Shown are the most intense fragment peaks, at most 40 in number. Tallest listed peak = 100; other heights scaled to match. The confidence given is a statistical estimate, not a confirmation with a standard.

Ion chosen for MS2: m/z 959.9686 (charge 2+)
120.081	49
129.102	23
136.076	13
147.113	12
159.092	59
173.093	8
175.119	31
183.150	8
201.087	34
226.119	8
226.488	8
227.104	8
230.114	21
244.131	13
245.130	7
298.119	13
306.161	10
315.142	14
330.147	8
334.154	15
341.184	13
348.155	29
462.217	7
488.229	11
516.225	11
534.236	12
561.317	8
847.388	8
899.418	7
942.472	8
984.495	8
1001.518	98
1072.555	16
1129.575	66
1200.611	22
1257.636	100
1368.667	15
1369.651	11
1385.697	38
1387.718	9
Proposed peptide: EAFWQGAGAPNTQTWVR
Confidence in the match: 99%
PTMs: none
Calculated monoisotopic mass: 1917.9122 Da
Error: +5.4 ppm
Explained intensity: 78%
Bond coverage: 10 of 16
Protein match: Acyltransferase MbtK/IucB-like conserved domain-containing protein (SEUCBS140593_002244, A0ABP0B4Z3)
Precursor neutral mass: 1917.923 Da
Stretches of unproven order: E1-A2, P10-Q13, T14-V16
Annotated peaks:
| m/z | ion |
|---|---|
| 1257.64 | y12 |
| 1001.52 | y8 |
| 1129.58 | y10 |
| 159.09 | imm(W) |
| 120.08 | imm(F) |
| 1385.70 | y13 |
| 201.09 | b2 |
| 175.12 | y1 |
| 348.16 | b3 |
| 1200.61 | y11 |
| 230.11 | int TQ |
| 1072.56 | y9 |
| 334.15 | int FW |
| 1368.67 | y13-NH3 |
| 534.24 | b4 |
| 516.23 | b4-H2O |
| 306.16 | int FW-CO |
| 984.50 | y8-NH3 |
| 330.15 | b3-H2O |
| 561.32 | y4 |
| 173.09 | a2 |
| 226.12 | int GAP |
| 462.22 | int FWQ |

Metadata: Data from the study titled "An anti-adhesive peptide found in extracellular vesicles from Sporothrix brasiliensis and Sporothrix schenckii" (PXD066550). Biological source: Sporothrix sp. Proteins were subjected to digestion with trypsin. Recorded with HCD fragmentation (instrument: Orbitrap Exploris 480).